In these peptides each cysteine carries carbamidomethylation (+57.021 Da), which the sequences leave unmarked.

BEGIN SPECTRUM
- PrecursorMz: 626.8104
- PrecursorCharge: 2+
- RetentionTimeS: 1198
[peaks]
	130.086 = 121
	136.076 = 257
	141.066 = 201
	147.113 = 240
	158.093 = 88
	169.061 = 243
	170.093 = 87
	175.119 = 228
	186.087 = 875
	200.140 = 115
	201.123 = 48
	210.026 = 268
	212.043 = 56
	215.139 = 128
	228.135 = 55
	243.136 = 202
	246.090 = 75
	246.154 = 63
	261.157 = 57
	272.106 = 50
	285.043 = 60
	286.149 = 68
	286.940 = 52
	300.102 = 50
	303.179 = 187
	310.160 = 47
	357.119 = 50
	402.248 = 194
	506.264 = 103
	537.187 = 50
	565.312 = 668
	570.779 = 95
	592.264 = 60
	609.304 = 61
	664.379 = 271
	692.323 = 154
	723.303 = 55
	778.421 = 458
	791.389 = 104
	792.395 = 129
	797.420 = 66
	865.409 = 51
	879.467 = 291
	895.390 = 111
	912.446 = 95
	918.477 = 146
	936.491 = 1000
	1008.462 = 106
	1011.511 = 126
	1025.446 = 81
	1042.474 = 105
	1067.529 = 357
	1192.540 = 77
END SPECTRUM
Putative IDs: {"ANMGTNVYVQR": "99%"}
Mods: none; Chemical formula: C52H85N17O17S; Calculated monoisotopic mass: 1251.6030 Da; Precursor error: +2.6 ppm; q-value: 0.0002; Order not shown by the fragments: A1-N2
Annotated peaks:
y(8)	936.491
b(2)	186.087
y(4)	565.312
y(6)	778.421
y(9)	1067.529
y(7)	879.467
y(5)	664.379
immonium Y	136.076
b(2)-NH3	169.061
y(1)	175.119
y(3)	402.248
y(2)	303.179
y(8)-H2O	918.477
int. VQ-CO	200.140
a(2)	158.093
int. NM	246.090
y(2)-NH3	286.149
int. VQ	228.135
b(3)-NH3	300.102
b(4)-NH3	357.119

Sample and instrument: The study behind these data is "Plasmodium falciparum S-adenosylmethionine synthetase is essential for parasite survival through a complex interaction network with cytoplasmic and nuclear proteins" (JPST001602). Sample conditions: organism: Plasmodium falciparum; strain: NF54; extract: streptavidin pull-down of biotinylated proteins; method: nanoLC-MS/MS Orbitrap Exploris 480 DDA positive mode. The proteins had been digested by trypsin. Fragmentation was done with HCD.